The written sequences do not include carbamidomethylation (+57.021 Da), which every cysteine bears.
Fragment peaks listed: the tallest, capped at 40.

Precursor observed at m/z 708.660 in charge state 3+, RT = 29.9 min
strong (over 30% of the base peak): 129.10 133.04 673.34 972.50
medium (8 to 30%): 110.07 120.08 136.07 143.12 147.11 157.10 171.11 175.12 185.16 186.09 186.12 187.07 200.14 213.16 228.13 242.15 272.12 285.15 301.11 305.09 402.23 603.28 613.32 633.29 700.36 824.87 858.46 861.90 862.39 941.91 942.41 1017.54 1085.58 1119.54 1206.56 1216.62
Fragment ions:
175.12  y1
673.34  y6
858.46  y8
972.50  y9
1085.58  y10
1216.62  y11
861.90  y16^2+
941.91  y17^2+
242.15  b3
824.87  y15-NH3^2+
285.15  int. ING
305.09  int. CGS
133.04  imm(C(cam))
862.39  y16^2+ isotope
942.41  y17^2+ isotope
Ranking:
1) AGICGSCAMMINGKPGLACR (prob. 0.90)
PTMs: only the fixed ones
Elemental formula: C84H146N28O26S5
Calculated mass: 2122.9567 Da
Share of listed intensity explained: 43%
Backbone bonds with an ion: 8 of 19
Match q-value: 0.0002
Neutral mass: 2122.958 Da

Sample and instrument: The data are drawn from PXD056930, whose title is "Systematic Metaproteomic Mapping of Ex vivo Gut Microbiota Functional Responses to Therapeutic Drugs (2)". Recorded for this sample: organism: human gut metagenome; material: feces (ex vivo cultured gut microbiota). Digestion protease: trypsin. Recorded with HCD fragmentation (instrument: Orbitrap Exploris 480).